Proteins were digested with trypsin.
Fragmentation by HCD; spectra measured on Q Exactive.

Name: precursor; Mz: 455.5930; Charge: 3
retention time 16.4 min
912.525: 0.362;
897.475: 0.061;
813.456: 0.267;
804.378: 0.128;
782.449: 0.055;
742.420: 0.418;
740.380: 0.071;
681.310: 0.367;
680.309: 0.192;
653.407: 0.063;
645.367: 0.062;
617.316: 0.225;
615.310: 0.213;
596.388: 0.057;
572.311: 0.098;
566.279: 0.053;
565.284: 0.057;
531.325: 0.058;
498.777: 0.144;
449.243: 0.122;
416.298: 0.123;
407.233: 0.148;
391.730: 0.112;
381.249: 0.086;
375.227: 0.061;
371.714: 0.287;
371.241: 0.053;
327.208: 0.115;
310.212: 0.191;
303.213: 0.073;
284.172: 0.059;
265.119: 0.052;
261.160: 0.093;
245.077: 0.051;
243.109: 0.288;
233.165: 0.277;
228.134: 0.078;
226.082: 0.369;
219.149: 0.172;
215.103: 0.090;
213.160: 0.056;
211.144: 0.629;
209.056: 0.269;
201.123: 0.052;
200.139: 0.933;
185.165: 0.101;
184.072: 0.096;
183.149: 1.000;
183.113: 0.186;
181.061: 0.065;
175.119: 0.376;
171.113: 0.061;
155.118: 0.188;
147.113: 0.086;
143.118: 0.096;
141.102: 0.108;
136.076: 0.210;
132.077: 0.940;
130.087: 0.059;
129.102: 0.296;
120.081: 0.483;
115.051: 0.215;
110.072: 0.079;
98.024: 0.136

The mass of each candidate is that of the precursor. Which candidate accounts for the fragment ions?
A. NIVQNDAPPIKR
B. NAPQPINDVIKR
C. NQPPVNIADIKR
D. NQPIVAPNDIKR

Best fit: D

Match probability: 99%
Marked peaks:
175.119  y1
200.139  y3-NH3++
226.082  b2-NH3
243.109  b2
303.213  y2
310.212  PIV internal
371.714  y6++
381.249  PIVA internal
407.233  y7++
416.298  y3
531.325  y4
645.367  y5
742.420  y6
813.456  y7
912.525  y8